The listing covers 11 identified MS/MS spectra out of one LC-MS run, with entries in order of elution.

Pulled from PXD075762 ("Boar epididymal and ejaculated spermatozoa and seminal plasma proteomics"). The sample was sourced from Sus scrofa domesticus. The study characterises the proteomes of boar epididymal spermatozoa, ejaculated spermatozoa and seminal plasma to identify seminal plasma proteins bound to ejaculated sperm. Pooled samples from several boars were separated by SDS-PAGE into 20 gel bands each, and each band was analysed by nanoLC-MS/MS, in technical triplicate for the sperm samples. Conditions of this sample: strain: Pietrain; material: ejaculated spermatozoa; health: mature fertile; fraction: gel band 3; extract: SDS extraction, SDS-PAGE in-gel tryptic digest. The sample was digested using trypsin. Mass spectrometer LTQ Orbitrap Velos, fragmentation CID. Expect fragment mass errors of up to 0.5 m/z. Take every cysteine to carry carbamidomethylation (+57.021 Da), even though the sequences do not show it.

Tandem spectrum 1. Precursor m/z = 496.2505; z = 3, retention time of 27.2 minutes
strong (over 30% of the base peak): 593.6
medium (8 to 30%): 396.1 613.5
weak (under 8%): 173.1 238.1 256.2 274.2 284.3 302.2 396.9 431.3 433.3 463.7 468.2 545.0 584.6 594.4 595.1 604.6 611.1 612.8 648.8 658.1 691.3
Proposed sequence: DGEPVQGLTKEGEK, 90%
Elemental formula: C62H103N17O25
Mass error: -1.0 ppm
Ion assignments:
- 173.1: b2
- 284.3: b3-H2O
- 302.2: b3
- 396.1: y11^3+
- 431.3: y8^2+
- 545.0: y10^2+
- 593.6: y11^2+
- 658.1: y12^2+

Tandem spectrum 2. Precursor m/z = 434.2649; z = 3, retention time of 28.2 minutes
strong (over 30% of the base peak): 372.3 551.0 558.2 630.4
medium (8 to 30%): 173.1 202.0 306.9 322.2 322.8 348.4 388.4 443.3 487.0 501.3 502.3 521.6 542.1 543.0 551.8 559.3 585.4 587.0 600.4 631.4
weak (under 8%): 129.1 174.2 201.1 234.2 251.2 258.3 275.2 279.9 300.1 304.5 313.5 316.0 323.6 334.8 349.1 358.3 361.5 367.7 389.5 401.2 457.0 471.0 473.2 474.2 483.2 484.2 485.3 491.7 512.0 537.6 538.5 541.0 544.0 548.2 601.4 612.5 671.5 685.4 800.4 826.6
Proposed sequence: TVKNDIELLKK, 99%
Elemental formula: C58H105N15O18
Mass error: -2.6 ppm
Ion assignments:
- 173.1: a2
- 201.1: b2
- 251.2: y4^2+
- 275.2: y2
- 306.9: y5-H2O^2+
- 372.3: y6^2+
- 388.4: y3
- 443.3: b4
- 487.0: y8^2+
- 501.3: y4
- 502.3: y4 isotope
- 551.0: y9^2+
- 558.2: b5
- 559.3: b5 isotope
- 600.4: y10^2+
- 630.4: y5
- 631.4: y5 isotope
- 671.5: b6
- 800.4: b7

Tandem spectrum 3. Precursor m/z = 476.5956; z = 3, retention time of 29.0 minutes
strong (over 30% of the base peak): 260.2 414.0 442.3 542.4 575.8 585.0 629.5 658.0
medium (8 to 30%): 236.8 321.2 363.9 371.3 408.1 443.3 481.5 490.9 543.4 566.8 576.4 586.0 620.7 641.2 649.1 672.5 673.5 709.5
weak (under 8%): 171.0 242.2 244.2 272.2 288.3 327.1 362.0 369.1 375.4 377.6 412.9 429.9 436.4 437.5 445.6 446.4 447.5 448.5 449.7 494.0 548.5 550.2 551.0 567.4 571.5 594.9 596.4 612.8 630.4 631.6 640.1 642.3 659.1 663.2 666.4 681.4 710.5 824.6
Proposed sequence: LGSSPGPITDKDIK, 99%
Elemental formula: C62H106N16O22
Mass error: -1.3 ppm
Ion assignments:
- 260.2: y2
- 375.4: y3
- 442.3: b5
- 443.3: b5 isotope
- 494.0: y9^2+
- 542.4: y10^2+
- 575.8: b12-H2O^2+
- 585.0: b12^2+
- 596.4: b7
- 629.5: y12^2+
- 649.1: y13-H2O^2+
- 658.0: y13^2+
- 709.5: b8
- 710.5: b8 isotope

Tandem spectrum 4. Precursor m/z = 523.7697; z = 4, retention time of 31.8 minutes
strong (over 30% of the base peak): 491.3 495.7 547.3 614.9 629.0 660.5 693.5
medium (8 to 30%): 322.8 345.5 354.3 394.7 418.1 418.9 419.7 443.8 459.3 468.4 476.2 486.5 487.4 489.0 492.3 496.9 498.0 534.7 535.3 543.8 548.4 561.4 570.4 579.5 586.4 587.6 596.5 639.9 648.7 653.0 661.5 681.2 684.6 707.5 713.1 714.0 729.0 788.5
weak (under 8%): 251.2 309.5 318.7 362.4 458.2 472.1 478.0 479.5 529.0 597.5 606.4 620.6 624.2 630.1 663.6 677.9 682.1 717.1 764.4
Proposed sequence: LHRQTAEYSAFKLENER, 99%
Elemental formula: C91H142N28O29
Mass error: -0.0 ppm
Ion assignments:
- 251.2: b2
- 318.7: b5^2+
- 354.3: b6^2+
- 418.1: y3
- 491.3: b8-H2O^2+
- 535.3: b4
- 543.8: b9^2+
- 547.3: y4
- 548.4: y4 isotope
- 579.5: b10^2+
- 614.9: y15^3+
- 629.0: y10^2+
- 653.0: b11^2+
- 660.5: y5
- 661.5: y5 isotope
- 693.5: y11^2+
- 707.5: b6
- 717.1: b12^2+
- 729.0: y12^2+
- 788.5: y6

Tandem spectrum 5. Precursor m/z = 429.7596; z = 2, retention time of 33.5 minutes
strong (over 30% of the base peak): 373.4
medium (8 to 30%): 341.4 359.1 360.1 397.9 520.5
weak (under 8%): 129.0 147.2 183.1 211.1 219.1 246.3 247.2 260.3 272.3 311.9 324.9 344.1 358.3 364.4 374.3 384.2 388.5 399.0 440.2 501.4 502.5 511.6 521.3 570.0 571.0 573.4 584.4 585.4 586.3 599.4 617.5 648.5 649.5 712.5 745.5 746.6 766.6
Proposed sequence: LPM(+15.99)GAIIK, 99%
Elemental formula: C39H71N9O10S
Mass error: +0.2 ppm
Ion assignments:
- 324.9: y6^2+
- 358.3: b3
- 373.4: y3
- 374.3: y3 isotope
- 501.4: y5
- 502.5: y5 isotope
- 599.4: b6
- 648.5: y6
- 649.5: y6 isotope
- 712.5: b7
- 745.5: y7
- 746.6: y7 isotope

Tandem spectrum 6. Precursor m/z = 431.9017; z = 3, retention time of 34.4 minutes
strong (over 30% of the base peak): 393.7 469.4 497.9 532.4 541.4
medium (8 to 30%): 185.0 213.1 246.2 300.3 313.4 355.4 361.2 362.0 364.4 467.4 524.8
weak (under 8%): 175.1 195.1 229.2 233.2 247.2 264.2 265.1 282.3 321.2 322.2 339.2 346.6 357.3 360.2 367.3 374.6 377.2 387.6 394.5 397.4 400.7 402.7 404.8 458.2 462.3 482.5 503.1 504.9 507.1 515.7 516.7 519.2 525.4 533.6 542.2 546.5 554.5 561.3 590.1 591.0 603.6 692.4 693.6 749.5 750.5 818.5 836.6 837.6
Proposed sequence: DPSGPLPLRDAR, 99%
Elemental formula: C55H92N18O18
Mass error: -0.3 ppm
Protein: alpha-mannosidase (MAN2C1, A0A8D1EYP5)
Taxon: Sus scrofa
Ion assignments:
- 175.1: y1
- 185.0: a2
- 195.1: b2-H2O
- 213.1: b2
- 246.2: y2
- 300.3: b3
- 313.4: y8^3+
- 355.4: y6-H2O^2+ or y10-H2O^3+
- 361.2: y3
- 364.4: y6^2+
- 393.7: y11^3+
- 467.4: b9^2+
- 469.4: y8^2+
- 497.9: y9^2+
- 524.8: b10^2+
- 532.4: y10-H2O^2+
- 541.4: y10^2+

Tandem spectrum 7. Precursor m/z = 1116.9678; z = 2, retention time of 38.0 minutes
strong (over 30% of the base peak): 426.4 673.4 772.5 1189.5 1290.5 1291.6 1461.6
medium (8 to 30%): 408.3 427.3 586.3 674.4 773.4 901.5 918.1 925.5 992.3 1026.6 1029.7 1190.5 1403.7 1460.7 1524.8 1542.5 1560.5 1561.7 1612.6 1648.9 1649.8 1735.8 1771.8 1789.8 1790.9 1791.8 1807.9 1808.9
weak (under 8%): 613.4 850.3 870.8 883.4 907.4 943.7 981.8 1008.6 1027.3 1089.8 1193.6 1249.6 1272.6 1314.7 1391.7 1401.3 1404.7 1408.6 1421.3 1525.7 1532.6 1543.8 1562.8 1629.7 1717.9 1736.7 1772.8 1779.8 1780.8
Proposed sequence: YSCSSSTGLTCQEVSCPPGR, 99%
Elemental formula: C88H141N27O35S3
Mass error: -1.6 ppm
Ion assignments:
- 408.3: y4-H2O
- 426.4: y4
- 427.3: y4 isotope
- 586.3: y5
- 673.4: y6
- 674.4: y6 isotope
- 772.5: y7
- 901.5: y8
- 925.5: b9-H2O
- 992.3: y18^2+
- 1026.6: y19-H2O^2+ or b10-H2O
- 1029.7: y9
- 1189.5: y10
- 1190.5: y10 isotope
- 1272.6: y11-H2O
- 1290.5: y11
- 1291.6: y11 isotope
- 1403.7: y12
- 1404.7: y12 isotope
- 1460.7: y13
- 1461.6: b13
- 1561.7: y14
- 1562.8: y14 isotope
- 1629.7: b15-H2O
- 1648.9: y15
- 1717.9: y16-H2O
- 1735.8: y16
- 1736.7: y16 isotope
- 1779.8: a16
- 1789.8: b16-H2O
- 1790.9: b16-H2O isotope

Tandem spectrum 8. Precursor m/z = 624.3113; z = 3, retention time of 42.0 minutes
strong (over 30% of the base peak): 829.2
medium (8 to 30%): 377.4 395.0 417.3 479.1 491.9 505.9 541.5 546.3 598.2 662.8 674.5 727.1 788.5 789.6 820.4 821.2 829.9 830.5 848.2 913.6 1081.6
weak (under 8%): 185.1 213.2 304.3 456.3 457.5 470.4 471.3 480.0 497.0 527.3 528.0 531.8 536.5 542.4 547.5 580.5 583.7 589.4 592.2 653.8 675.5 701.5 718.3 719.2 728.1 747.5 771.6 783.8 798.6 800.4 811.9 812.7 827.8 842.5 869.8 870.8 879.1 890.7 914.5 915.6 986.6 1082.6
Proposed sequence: (-17.03)-QKKHHNTGPALEQEDR, 90%
Elemental formula: C78H123N27O27
Mass error: +2.1 ppm
Ion assignments:
- 479.1: y8^2+ or b13-H2O^3+
- 598.2: b11^2+
- 662.8: b12^2+
- 727.1: b13^2+

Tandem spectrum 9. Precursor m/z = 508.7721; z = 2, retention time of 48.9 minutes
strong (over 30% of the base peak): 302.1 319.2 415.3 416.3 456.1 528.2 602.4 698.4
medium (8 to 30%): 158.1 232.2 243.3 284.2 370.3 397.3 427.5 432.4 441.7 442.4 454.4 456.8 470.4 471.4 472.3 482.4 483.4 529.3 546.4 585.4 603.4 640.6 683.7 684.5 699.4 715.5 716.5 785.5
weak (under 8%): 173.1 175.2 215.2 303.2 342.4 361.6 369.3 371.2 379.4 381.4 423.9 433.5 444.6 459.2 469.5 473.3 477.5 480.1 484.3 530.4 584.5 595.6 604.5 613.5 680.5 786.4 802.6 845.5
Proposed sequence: DGELIGLSGR, 99%
Elemental formula: C42H73N13O16
Mass error: -0.2 ppm
Ion assignments:
- 158.1: y1-NH3
- 173.1: b2
- 175.2: y1
- 215.2: y2-NH3
- 232.2: y2
- 302.1: b3
- 319.2: y3
- 397.3: b4-H2O
- 415.3: b4
- 432.4: y4
- 433.5: y4 isotope
- 472.3: y5-NH3
- 473.3: y5-NH3 isotope
- 528.2: b5
- 529.3: b5 isotope
- 585.4: b6 or y6-NH3
- 602.4: y6
- 603.4: y6 isotope
- 680.5: b7-H2O
- 698.4: b7
- 699.4: b7 isotope
- 715.5: y7
- 716.5: y7 isotope
- 785.5: b8

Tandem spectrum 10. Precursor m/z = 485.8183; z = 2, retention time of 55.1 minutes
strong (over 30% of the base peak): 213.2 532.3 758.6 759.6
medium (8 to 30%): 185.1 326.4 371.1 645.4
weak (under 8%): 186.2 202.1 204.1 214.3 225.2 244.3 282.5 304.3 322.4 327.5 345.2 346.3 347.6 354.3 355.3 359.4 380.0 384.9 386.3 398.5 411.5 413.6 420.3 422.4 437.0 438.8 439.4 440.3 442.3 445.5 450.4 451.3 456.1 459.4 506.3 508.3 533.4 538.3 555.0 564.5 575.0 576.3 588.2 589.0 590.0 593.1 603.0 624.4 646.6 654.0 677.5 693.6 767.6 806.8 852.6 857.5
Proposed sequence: IVLLSQLGK, 99%
Elemental formula: C45H83N11O12
Mass error: -0.2 ppm
Protein: Ankyrin and armadillo repeat containing (ANKAR, A0A4X1THP3)
Taxon: Sus scrofa
Ion assignments:
- 185.1: a2
- 204.1: y2
- 213.2: b2
- 326.4: b3
- 371.1: y7-H2O^2+
- 439.4: b4
- 508.3: b5-H2O
- 532.3: y5
- 533.4: y5 isotope
- 645.4: y6
- 646.6: y6 isotope
- 758.6: y7
- 759.6: y7 isotope
- 767.6: b7
- 857.5: y8

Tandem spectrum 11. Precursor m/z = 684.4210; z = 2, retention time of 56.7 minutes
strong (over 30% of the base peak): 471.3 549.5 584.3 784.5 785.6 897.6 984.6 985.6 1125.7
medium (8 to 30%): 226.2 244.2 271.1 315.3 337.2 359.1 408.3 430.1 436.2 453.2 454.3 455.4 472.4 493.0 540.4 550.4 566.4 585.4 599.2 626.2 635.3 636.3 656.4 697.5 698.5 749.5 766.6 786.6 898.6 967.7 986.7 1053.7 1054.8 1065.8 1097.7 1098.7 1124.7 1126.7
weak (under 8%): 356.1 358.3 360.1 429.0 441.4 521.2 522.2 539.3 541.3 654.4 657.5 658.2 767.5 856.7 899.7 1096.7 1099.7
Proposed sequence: GNVLSLSLLRAPK, 99%
Elemental formula: C61H110N18O17
Mass error: -1.6 ppm
Ion assignments:
- 226.2: y2-H2O
- 244.2: y2
- 271.1: b3
- 315.3: y3
- 356.1: a4
- 453.2: b5-H2O
- 454.3: b5-NH3 or y4-NH3
- 471.3: y4
- 472.4: y4 isotope
- 493.0: y9^2+
- 549.5: y10^2+
- 566.4: b6-H2O or y5-H2O
- 584.3: y5 or b6
- 599.2: y11^2+
- 654.4: b7-NH3
- 697.5: y6
- 784.5: y7
- 785.6: y7 isotope
- 897.6: y8
- 898.6: y8 isotope
- 984.6: y9
- 985.6: y9 isotope
- 1053.7: b10
- 1054.8: b10 isotope
- 1096.7: a11
- 1097.7: y10
- 1098.7: y10 isotope
- 1124.7: b11